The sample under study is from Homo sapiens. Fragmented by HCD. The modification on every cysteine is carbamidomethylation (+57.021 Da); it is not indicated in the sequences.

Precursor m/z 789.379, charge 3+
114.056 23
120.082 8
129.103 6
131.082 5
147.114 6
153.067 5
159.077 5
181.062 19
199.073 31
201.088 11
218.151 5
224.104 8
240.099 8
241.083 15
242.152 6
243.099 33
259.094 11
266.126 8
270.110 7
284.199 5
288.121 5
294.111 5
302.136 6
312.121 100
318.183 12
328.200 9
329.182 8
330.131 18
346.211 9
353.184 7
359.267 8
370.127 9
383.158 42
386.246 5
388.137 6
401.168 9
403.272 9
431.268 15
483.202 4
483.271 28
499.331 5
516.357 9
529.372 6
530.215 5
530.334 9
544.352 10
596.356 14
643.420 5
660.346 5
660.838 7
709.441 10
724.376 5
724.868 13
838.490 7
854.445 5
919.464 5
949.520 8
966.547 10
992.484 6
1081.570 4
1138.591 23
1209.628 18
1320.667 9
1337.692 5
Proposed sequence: [Acetyl]-AESAEEELQQAGDQELLHQAK
Certainty: confident, 99%
Mods: acetylation on the N-terminus | Calculated mass: 2365.1034 Da | Organism: Homo sapiens | Observed mass: 2365.115 Da
Ion assignments: 147.114 y1, 218.151 y2, 346.211 y3, 483.271 y4, 596.356 y5, 709.441 y6, 838.490 y7, 966.547 y8, 1081.570 y9, 1138.591 y10, 1209.628 y11, 1337.692 y12, 854.445 y15++, 114.056 b1, 243.099 b2, 330.131 b3, 401.168 b4, 530.215 b5, 129.103 y1-H2O, 328.200 y3-H2O, 329.182 y3-NH3, 949.520 y8-NH3, 1320.667 y12-NH3, 660.346 y12-H2O++, 660.838 y12-NH3++, 724.376 y13-H2O++, 724.868 y13-NH3++, 312.121 b3-H2O, 383.158 b4-H2O, 302.136 a3, 131.082 SA-CO internal, 159.077 SA internal, 201.088 AE internal, 241.083 EE-H2O internal, 242.152 LQ internal, 259.094 EE internal, 266.126 HQ internal, 270.110 ESA-H2O internal, 288.121 ESA internal, 370.127 EEE-H2O internal, 388.137 EEE internal